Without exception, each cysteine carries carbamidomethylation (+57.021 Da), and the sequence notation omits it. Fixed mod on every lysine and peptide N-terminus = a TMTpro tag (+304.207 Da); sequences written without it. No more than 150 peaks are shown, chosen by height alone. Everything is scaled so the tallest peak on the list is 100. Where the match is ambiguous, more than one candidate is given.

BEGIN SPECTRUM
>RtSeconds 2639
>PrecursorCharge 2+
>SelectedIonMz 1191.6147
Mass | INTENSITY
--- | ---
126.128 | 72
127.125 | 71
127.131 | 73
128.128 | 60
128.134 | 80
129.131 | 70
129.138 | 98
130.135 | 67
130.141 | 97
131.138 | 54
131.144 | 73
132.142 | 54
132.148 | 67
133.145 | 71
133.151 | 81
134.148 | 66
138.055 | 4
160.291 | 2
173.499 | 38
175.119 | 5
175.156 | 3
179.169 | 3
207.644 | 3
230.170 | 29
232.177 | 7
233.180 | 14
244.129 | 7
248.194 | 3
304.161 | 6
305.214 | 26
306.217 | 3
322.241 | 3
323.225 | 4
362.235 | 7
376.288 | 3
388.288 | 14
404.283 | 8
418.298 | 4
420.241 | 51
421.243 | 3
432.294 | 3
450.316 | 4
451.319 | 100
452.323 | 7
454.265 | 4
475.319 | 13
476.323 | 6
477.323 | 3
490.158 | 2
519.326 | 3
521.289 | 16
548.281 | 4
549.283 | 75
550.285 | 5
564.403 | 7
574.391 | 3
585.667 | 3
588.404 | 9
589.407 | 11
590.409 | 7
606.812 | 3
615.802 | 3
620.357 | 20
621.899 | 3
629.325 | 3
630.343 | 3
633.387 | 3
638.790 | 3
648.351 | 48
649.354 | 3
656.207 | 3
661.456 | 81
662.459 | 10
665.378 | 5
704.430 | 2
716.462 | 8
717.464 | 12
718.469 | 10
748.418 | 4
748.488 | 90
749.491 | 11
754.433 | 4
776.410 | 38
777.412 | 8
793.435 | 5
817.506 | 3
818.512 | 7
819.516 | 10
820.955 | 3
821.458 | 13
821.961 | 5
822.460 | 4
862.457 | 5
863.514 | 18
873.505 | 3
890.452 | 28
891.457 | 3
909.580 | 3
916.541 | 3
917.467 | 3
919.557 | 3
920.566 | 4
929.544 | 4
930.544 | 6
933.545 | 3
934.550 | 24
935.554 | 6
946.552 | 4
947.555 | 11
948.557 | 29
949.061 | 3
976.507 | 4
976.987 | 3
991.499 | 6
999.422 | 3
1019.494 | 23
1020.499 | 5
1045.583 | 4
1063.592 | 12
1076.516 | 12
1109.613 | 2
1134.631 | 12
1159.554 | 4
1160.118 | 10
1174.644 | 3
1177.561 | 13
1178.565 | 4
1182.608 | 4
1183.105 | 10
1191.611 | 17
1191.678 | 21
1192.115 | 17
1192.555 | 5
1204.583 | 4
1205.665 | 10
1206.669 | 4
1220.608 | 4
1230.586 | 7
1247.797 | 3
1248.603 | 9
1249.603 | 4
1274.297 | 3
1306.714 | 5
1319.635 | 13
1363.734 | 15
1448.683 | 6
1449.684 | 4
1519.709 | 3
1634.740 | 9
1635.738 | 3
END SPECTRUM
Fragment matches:
ion	m/z
reporter ion	126.128
reporter ion	127.125
reporter ion	127.131
reporter ion	128.128
reporter ion	128.134
reporter ion	129.131
reporter ion	129.138
reporter ion	130.135
reporter ion	130.141
reporter ion	131.138
reporter ion	131.144
reporter ion	132.142
reporter ion	132.148
reporter ion	133.145
reporter ion	133.151
reporter ion	134.148
int. TAA	244.129
whole tag	305.214
whole tag M+1	306.217
b1+	420.241
b1+ M+1	421.243
y1+	451.319
y1+ M+1	452.323
a2+	521.289
b2+	549.283
b2+ M+1	550.285
y2+	564.403
a3+	620.357
b3-H2O+	630.343
b3+	648.351
b3+ M+1	649.354
y3+	661.456
y3+ M+1	662.459
a4+	748.418
y4+	748.488
y4+ M+1	749.491
b4+	776.410
b4+ M+1	777.412
a5+	862.457
y5+	863.514
b5+	890.452
b5+ M+1	891.457
y6-H2O+	916.541
y6+	934.550
y6+ M+1	935.554
a6+	991.499
b6+	1019.494
b6+ M+1	1020.499
y7-H2O+	1045.583
y7+	1063.592
b7+	1076.516
y8+	1134.631
b8-H2O+	1159.554
b8+	1177.561
b8+ M+1	1178.565
precursor-H2O++	1182.608
precursor-NH3++	1183.105
precursor++	1191.611
precursor++ M+1	1192.115
y9+	1205.665
y9+ M+1	1206.669
a9+	1220.608
b9-H2O+	1230.586
b9+	1248.603
b9+ M+1	1249.603
y10+	1306.714
b10+	1319.635
y11+	1363.734
b11+	1448.683
b11+ M+1	1449.684
b12+	1519.709
b13+	1634.740
b13+ M+1	1635.738
Candidates:
#1 DEVQNEGTAAEADSPLK - 99%
Modified residues: only the fixed ones
Elemental formula: C88[13C]14H166N22[15N]4O38
Precursor mass error: -2.5 ppm
Precursor neutral mass: 2381.215 Da

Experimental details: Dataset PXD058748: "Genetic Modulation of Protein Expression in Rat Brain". Source organism: Rattus norvegicus. The sample: material: whole brain. Enzyme: trypsin. For these measurements the instrument was Orbitrap Fusion and fragmentation was done by HCD.